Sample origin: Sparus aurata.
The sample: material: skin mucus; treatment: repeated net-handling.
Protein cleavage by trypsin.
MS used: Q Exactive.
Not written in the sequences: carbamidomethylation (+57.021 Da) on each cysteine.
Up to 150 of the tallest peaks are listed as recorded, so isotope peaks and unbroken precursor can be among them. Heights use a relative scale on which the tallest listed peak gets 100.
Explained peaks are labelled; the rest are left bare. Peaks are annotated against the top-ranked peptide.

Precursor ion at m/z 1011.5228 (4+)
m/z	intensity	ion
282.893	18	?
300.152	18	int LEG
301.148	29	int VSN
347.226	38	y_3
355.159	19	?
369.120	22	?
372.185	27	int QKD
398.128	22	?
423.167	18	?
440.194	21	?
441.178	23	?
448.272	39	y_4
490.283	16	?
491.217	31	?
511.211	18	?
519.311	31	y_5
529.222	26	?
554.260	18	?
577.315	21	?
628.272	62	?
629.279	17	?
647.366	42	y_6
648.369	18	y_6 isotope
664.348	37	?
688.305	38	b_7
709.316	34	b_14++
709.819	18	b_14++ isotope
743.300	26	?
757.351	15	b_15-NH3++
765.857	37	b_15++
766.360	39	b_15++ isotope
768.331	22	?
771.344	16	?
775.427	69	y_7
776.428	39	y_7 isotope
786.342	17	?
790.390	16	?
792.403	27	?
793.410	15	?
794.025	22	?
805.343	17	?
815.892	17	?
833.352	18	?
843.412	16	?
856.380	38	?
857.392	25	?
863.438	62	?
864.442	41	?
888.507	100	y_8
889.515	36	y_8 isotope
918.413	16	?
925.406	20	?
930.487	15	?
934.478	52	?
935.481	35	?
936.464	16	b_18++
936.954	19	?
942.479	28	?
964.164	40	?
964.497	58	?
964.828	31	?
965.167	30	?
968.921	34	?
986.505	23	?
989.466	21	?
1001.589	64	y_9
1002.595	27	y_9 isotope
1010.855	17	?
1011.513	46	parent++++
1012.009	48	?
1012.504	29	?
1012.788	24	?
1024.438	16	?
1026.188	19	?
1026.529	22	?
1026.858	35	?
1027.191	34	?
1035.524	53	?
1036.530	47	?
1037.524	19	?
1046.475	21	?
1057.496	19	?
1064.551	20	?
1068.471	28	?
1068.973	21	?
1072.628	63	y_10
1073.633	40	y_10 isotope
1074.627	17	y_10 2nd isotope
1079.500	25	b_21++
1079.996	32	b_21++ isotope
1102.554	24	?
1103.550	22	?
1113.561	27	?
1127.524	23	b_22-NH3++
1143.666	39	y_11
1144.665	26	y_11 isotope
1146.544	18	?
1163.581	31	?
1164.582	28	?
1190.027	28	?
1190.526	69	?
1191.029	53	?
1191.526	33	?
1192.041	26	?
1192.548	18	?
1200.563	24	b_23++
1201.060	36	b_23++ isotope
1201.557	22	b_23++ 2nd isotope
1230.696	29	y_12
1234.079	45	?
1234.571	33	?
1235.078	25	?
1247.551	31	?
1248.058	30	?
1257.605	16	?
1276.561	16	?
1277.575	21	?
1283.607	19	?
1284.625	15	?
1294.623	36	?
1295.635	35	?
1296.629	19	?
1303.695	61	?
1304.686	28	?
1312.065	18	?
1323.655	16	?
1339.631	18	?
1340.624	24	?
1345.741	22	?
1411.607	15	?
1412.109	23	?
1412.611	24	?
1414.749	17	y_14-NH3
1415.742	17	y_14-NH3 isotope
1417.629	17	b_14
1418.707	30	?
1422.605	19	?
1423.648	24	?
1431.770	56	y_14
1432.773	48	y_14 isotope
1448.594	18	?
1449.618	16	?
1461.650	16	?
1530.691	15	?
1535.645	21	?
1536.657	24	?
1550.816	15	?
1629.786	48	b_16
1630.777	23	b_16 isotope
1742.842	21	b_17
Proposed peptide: SGVNCAVSAAQKDELVLEGNDIELVSNSAALIQQATTVK - 99%
Monoisotopic mass: 4042.0529 Da; Precursor error: +2.3 ppm; Explained intensity: 34%; Cleavages seen: 19 of 38; Source protein: Large ribosomal subunit protein uL6 (RPL9, A0A671TGX5); Location: 145-183